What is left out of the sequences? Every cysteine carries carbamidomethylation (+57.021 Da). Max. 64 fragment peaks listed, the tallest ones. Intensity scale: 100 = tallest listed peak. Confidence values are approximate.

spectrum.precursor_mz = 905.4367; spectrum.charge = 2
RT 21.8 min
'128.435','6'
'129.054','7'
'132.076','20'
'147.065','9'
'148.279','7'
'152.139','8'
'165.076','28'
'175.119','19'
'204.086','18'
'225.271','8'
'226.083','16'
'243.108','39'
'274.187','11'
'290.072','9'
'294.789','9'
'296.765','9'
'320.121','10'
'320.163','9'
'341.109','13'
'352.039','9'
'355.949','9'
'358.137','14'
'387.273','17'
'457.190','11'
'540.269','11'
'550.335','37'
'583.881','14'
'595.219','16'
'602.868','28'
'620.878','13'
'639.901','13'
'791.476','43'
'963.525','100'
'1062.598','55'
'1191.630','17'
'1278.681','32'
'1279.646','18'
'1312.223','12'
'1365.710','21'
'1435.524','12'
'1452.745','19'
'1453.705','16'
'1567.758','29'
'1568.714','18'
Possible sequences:
- NQDSSSEVGDQIYIVR, almost certain, 99%
Chemical formula: C75H120N22O30
Residues whose order the peaks leave open: N1-Q2, G9-D10, Q11-I12
Assigned peaks:
mz,ion
175.119,y1
226.083,b2-NH3
243.108,b2
274.187,y2
341.109,b3-NH3
358.137,b3
387.273,y3
550.335,y4
791.476,y6
963.525,y8
1062.598,y9
1191.630,y10
1278.681,y11
1365.710,y12
1452.745,y13
1567.758,y14

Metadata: Sample conditions: organism: Arabidopsis thaliana; strain: Columbia; material: native 2D gel piece of submerged culture medium; genotype: wild type; medium: B5 liquid medium with 1% sucrose; extract: in-gel Lys-C/trypsin digest; in-gel activity: highest active spot. The peptides result from digestion with trypsin. The fragmentation method was HCD, and the measurements were made on Q Exactive.